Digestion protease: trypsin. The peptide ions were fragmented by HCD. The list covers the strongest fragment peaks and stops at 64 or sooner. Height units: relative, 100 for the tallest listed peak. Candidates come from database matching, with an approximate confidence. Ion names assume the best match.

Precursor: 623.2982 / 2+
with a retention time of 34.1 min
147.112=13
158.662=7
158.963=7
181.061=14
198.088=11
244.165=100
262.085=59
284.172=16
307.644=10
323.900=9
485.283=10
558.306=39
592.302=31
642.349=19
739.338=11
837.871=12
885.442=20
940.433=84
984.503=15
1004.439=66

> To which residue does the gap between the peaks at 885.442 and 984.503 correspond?
Observed 99.061, residue mass 99.068, matched to valine (V).

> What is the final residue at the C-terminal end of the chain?
Residue: lysine (K).

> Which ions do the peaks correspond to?
* 147.112 = y1
* 198.088 = b2-CH4SO
* 262.085 = b2
* 284.172 = y2
* 642.349 = y6
* 885.442 = y8
* 984.503 = y9

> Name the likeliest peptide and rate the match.
#1 NM[+15.9949]VNEGSTLHK (firm, 99%)

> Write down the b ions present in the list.
b2.

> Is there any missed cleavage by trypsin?
Zero missed sites.

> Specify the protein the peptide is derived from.
General secretion pathway protein F (B9G79_10895, A0A1Z3N9B3, Bdellovibrio bacteriovorus), residues 109 to 119.

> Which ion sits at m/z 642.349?
Ion y6 is the peak at m/z 642.349: the last 6 residues (GSTLHK), charge 1+.